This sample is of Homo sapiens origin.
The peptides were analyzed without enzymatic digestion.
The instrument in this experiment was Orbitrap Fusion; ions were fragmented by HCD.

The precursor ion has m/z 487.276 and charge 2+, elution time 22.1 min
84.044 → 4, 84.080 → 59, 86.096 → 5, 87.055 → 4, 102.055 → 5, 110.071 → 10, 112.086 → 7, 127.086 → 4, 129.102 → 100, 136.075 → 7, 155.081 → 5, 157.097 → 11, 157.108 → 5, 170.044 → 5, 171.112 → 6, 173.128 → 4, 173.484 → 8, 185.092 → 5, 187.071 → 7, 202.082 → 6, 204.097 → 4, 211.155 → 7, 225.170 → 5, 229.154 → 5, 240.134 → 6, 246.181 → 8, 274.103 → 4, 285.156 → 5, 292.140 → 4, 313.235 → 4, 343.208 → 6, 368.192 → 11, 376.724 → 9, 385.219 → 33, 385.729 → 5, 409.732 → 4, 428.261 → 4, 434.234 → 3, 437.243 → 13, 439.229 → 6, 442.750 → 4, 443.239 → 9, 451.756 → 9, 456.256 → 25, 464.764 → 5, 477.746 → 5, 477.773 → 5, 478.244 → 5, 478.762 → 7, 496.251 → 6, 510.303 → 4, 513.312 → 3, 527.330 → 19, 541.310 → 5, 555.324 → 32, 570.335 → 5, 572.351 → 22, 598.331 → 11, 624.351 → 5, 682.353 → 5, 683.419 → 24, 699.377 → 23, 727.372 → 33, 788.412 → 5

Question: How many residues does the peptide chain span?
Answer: 9 residues.

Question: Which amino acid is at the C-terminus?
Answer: Alanine, i.e. A.

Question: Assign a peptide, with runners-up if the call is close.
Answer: RLDAVKSNA
ID confidence: 99%

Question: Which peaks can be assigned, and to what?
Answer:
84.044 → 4 ?, 84.080 → 59 imm. K-NH3, 86.096 → 5 imm. L/I, 87.055 → 4 imm. N, 102.055 → 5 ?, 110.071 → 10 ?, 112.086 → 7 imm. R-NH3, 127.086 → 4 ?, 129.102 → 100 ?, 136.075 → 7 ?, 155.081 → 5 ?, 157.097 → 11 ?, 157.108 → 5 ?, 170.044 → 5 ?, 171.112 → 6 ?, 173.128 → 4 ?, 173.484 → 8 ?, 185.092 → 5 ?, 187.071 → 7 y2-NH3, 202.082 → 6 ?, 204.097 → 4 y2, 211.155 → 7 ?, 225.170 → 5 ?, 229.154 → 5 ?, 240.134 → 6 ?, 246.181 → 8 ?, 274.103 → 4 y3-NH3, 285.156 → 5 ?, 292.140 → 4 ?, 313.235 → 4 ?, 343.208 → 6 ?, 368.192 → 11 b3-NH3, 376.724 → 9 b7-H2O(2+), 385.219 → 33 b3, 385.729 → 5 b7(2+), 409.732 → 4 ?, 428.261 → 4 a4, 434.234 → 3 b8-NH3(2+), 437.243 → 13 ?, 439.229 → 6 b4-NH3, 442.750 → 4 b8(2+), 443.239 → 9 ?, 451.756 → 9 ?, 456.256 → 25 b4, 464.764 → 5 ?, 477.746 → 5 ?, 477.773 → 5 ?, 478.244 → 5 ?, 478.762 → 7 p-NH3(2+), 496.251 → 6 ?, 510.303 → 4 ?, 513.312 → 3 ?, 527.330 → 19 a5, 541.310 → 5 ?, 555.324 → 32 b5, 570.335 → 5 ?, 572.351 → 22 ?, 598.331 → 11 ?, 624.351 → 5 ?, 682.353 → 5 ?, 683.419 → 24 b6, 699.377 → 23 ?, 727.372 → 33 ?, 788.412 → 5 ?

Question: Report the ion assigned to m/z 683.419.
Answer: m/z 683.419 = b6; the first 6 residues (RLDAVK), charge 1+.